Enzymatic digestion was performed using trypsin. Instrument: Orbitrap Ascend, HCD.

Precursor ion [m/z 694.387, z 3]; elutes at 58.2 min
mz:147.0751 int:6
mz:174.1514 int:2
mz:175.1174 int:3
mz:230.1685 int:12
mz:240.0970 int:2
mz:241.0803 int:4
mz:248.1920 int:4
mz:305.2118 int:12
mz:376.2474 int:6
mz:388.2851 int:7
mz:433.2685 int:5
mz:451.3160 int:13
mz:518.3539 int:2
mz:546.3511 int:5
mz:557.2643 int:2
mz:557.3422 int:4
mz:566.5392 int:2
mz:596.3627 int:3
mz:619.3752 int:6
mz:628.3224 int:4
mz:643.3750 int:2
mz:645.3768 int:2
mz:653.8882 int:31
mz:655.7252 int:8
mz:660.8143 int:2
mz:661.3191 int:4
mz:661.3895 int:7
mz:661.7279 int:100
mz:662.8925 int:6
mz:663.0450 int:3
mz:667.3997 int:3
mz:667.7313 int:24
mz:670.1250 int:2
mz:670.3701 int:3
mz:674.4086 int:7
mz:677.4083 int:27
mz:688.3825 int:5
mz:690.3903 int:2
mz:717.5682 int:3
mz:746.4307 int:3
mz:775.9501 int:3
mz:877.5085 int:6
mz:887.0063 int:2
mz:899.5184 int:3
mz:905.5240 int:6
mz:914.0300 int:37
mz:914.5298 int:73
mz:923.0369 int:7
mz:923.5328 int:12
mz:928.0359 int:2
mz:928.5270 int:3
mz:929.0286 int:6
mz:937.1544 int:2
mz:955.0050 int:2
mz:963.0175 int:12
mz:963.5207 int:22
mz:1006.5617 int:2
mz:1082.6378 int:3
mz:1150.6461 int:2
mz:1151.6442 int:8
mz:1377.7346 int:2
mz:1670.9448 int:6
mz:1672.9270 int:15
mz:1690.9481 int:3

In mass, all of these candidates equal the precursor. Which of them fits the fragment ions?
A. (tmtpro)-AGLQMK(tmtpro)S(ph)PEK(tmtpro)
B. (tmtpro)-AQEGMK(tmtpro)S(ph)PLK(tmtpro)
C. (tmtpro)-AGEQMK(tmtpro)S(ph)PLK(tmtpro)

A
b and y ions matched in the spectrum: 7 for A, 2 for B and 3 for C.

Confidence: very strong, 99%
Fragment assignments: intact tag 305.2118, b1 376.2474, b2 433.2685, y1 451.3160, a3 518.3539, b3 546.3511, b6++ 619.3752, b7-H3PO4++ 653.8882, prec-H3PO4+++ 661.7279, b4 674.4086, y3 677.4083, prec-H2O+++ 688.3825, y4-H3PO4 746.4307, y8-H3PO4++ 775.9501